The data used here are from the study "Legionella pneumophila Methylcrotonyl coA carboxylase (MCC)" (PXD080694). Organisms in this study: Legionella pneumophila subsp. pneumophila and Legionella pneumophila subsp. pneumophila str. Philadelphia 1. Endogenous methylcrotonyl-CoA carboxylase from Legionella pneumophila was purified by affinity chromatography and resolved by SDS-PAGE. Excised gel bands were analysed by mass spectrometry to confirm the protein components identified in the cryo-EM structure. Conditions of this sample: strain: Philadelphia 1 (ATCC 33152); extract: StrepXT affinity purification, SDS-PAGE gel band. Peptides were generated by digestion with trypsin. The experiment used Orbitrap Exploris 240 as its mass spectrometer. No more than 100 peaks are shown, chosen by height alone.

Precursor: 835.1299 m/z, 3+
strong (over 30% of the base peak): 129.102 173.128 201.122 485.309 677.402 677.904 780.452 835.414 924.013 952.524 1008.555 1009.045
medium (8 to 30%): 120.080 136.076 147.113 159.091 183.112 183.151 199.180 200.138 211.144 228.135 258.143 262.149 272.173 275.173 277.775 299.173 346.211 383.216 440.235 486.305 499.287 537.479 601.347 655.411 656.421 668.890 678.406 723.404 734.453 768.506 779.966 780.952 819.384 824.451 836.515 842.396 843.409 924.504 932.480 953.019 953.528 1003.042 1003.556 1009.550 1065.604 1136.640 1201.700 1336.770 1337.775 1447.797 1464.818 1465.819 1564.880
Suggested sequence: SIINATGPWVQSIAQLTHTPIQK [99%]
Modified residues: none | Chemical formula: C113H183N31O33 | Calculated monoisotopic mass: 2502.3595 Da | Explained intensity: 51% | Bonds covered: 13 of 22 | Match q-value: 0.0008 | Protein match: Glycerol-3-phosphate dehydrogenase (glpD, Q5ZVM7) | Position in protein: 205-227 | Protein's organism: Legionella pneumophila | Precursor neutral mass: 2502.368 Da | Order not fixed by the main ion series: S1-I2, I3-A5, P8-V10, S12-I13, Q15-L16, H18-T19, P20-I21
Assignments: 129.102 is y1-H2O, 147.113 is y1, 159.091 is imm W, 173.128 is a2, 183.112 is b2-H2O, 183.151 is internal-PI-CO, 200.138 is internal-IN-CO, 201.122 is b2, 211.144 is internal-PI, 228.135 is internal-IN, 258.143 is y2-NH3, 275.173 is y2, 299.173 is internal-INA, 485.309 is y4, 499.287 is b5, 668.890 is y12++, 723.404 is y6, 824.451 is y7, 924.013 is y16++, 952.524 is y17++, 953.019 is y17++ M+1, 953.528 is y17++ M+2, 1003.042 is y18++, 1065.604 is y9, 1136.640 is y10, 1336.770 is y12, 1337.775 is y12 M+1, 1447.797 is y13-NH3, 1464.818 is y13, 1465.819 is y13 M+1